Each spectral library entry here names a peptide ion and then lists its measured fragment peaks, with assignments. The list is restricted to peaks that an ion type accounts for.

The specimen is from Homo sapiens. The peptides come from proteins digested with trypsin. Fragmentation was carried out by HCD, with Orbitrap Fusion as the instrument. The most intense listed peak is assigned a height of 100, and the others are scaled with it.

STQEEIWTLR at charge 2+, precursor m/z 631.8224
• 159.091|5.7 imm(W)
• 161.091|30.3 a(2)
• 171.076|38.0 b(2)-H2O
• 175.118|30.0 y(1)
• 189.087|18.2 b(2)
• 230.114|9.8 int TQ
• 258.107|12.6 int QE
• 288.202|11.9 y(2)
• 299.134|15.4 b(3)-H2O
• 372.222|8.0 y(3)-NH3
• 387.151|10.2 int QEE
• 389.252|39.1 y(3)
• 528.777|57.0 y(8)-H2O++
• 575.232|12.2 b(5)
• 575.330|100.0 y(4)
• 622.819|7.8 p-H2O++
• 623.312|11.9 p-NH3++
• 688.416|50.0 y(5)
• 817.458|68.9 y(6)
• 928.493|9.7 y(7)-H2O
• 946.500|86.9 y(7)
• 1057.533|22.2 y(8)-NH3
• 1074.559|35.8 y(8)
ID confidence: very high, 99%

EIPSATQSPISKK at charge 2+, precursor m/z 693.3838
• 129.101|28.8 y(1)-H2O
• 130.085|1.6 y(1)-NH3
• 147.112|6.5 y(1)
• 157.097|1.5 int PS-CO
• 167.081|1.5 int PS-H2O
• 185.091|5.3 int PS
• 215.138|21.9 a(2)
• 225.123|3.3 b(2)-H2O
• 238.117|2.7 int PSA-H2O
• 243.133|4.4 b(2)
• 256.128|1.8 int PSA
• 257.195|1.7 y(2)-H2O
• 275.207|2.4 y(2)
• 357.176|2.7 int PSAT
• 362.241|3.8 y(3)
• 480.282|2.0 y(9)++
• 523.794|4.6 y(10)++
• 563.316|9.5 y(11)-H2O++
• 572.322|100.0 y(11)++
• 659.407|4.8 y(6)
• 684.375|9.0 p-H2O++
• 684.862|30.6 p-NH3++
• 787.456|2.9 y(7)
• 888.517|6.4 y(8)
• 959.551|4.9 y(9)
• 1046.583|6.1 y(10)
• 1143.636|16.2 y(11)
ID confidence: very high, 99%

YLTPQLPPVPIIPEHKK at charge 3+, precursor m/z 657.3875
• 110.071|23.5 imm(H)
• 129.101|70.7 y(1)-H2O
• 130.086|18.3 y(1)-NH3
• 136.075|100.0 imm(Y)
• 147.112|31.4 y(1)
• 249.159|82.2 a(2)
• 277.154|54.5 b(2)
• 294.181|29.8 int PPV
• 339.202|50.2 int PQL
• 378.201|31.2 b(3)
• 412.271|13.3 y(3)
• 481.294|69.8 y(8)++
• 627.882|80.3 y(11)++
• 632.375|33.8 int PQLPPV
• 638.360|89.3 y(5)
• 716.401|28.5 b(6)
• 751.449|35.1 y(6)
• 796.976|21.4 y(14)++
• 961.581|86.0 y(8)
• 1009.566|20.8 b(9)
• 1254.757|46.5 y(11)
ID confidence: very high, 99%

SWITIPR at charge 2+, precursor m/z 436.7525
• 159.091|6.8 imm(W)
• 175.118|12.1 y(1)
• 246.123|64.2 a(2)
• 255.144|43.9 y(2)-NH3
• 272.171|33.8 y(2)
• 274.118|54.8 b(2)
• 368.231|5.7 y(3)-NH3
• 385.255|14.4 y(3)
• 486.303|64.6 y(4)
• 581.370|7.3 y(5)-H2O
• 599.387|100.0 y(5)
ID confidence: very high, 99%